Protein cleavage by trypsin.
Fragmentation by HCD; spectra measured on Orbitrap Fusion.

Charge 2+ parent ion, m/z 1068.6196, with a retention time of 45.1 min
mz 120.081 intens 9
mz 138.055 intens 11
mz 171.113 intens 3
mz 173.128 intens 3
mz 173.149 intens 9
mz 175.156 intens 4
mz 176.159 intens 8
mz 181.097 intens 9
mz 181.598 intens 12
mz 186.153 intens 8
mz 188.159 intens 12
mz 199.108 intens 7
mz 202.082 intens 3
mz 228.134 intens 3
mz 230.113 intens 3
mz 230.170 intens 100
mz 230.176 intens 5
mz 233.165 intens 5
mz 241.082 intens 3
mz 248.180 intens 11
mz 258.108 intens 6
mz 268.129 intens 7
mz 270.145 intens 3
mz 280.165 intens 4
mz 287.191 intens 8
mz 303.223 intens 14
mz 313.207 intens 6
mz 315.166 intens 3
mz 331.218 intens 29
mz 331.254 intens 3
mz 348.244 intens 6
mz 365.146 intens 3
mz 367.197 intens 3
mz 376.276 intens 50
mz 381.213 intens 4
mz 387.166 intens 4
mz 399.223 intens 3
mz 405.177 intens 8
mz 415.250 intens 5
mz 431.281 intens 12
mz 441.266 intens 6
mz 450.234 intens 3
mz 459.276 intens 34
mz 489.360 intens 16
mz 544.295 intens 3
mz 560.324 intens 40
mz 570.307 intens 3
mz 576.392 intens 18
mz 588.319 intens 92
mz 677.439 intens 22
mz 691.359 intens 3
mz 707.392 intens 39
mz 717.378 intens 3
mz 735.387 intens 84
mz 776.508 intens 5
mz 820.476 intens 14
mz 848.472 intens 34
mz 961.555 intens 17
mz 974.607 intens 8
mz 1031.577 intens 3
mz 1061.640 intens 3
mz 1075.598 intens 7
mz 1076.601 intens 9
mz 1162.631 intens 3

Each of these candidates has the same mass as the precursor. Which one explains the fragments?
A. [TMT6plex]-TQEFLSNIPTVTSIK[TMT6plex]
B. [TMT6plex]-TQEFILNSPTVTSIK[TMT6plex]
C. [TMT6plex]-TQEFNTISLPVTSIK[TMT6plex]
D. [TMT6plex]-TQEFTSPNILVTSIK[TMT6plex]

Option B, [TMT6plex]-TQEFILNSPTVTSIK[TMT6plex]. Ion matches (b and y): 12 for A, 15 for B, 9 for C and 9 for D.

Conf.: 99%
Assignments: [(230.170, "cleaved tag"), (588.319, "b3"), (735.387, "b4"), (376.276, "y1"), (560.324, "a3"), (707.392, "a4"), (848.472, "b5"), (459.276, "b2"), (331.218, "b1"), (677.439, "y4"), (576.392, "y3"), (961.555, "b6"), (489.360, "y2"), (303.223, "a1"), (820.476, "a5"), (431.281, "a2"), (181.097, "int(PT-H2O)"), (1076.601, "b7 isotope"), (120.081, "imm(F)"), (974.607, "y7"), (405.177, "int(QEF)"), (1075.598, "b7"), (199.108, "int(PT)"), (258.108, "int(QE)"), (441.266, "b2-H2O"), (776.508, "y5"), (387.166, "int(QEF-H2O)"), (171.113, "int(PT-CO)"), (1162.631, "b8"), (570.307, "b3-H2O"), (230.113, "int(QE-CO)"), (399.223, "int(PTVT)"), (202.082, "int(NS)"), (228.134, "int(LN)"), (717.378, "b4-H2O"), (315.166, "int(LNS)"), (1061.640, "y8")]